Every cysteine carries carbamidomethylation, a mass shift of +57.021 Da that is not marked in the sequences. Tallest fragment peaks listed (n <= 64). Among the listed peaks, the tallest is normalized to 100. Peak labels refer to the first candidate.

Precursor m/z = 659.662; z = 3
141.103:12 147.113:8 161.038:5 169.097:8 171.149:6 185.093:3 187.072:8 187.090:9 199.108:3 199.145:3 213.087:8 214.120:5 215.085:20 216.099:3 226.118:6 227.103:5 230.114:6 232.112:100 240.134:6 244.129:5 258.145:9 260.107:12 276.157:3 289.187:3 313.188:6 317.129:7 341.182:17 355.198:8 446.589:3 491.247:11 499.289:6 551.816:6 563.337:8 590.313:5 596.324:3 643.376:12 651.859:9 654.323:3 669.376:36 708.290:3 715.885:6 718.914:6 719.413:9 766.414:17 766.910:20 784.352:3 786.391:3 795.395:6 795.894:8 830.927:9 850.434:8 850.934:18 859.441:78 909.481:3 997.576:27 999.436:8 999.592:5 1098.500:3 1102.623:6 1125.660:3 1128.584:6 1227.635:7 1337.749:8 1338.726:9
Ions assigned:
  147.113 y1
  276.157 y2
  491.247 y4
  590.313 y5
  1102.623 y9
  551.816 y9²⁺
  651.859 y11²⁺
  715.885 y12²⁺
  766.414 y13²⁺
  830.927 y14²⁺
  859.441 y15²⁺
  260.107 b2
  317.129 b3
  258.145 y2-H2O
  850.434 y15-H2O²⁺
  850.934 y15-NH3²⁺
  232.112 a2
  187.072 int. GE
  216.099 int. SQ
  230.114 int. TQ
  766.910 y13²⁺ M+1
Best match: CVGETQAEKRVEVSQEK
Posterior probability: 99%
Chemical formula: C80H137N25O31S; Matched intensity: 52%; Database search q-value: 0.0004; Organism: Salmo salar; Precursor neutral mass: 1975.964 Da; Order not shown by the fragments: C1-V2, A7-E8, K9-E12, S14-Q15

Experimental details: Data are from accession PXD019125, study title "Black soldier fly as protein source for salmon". The sample is from Salmo salar. Digested with trypsin. Fragmentation was carried out by HCD, with Q Exactive as the instrument.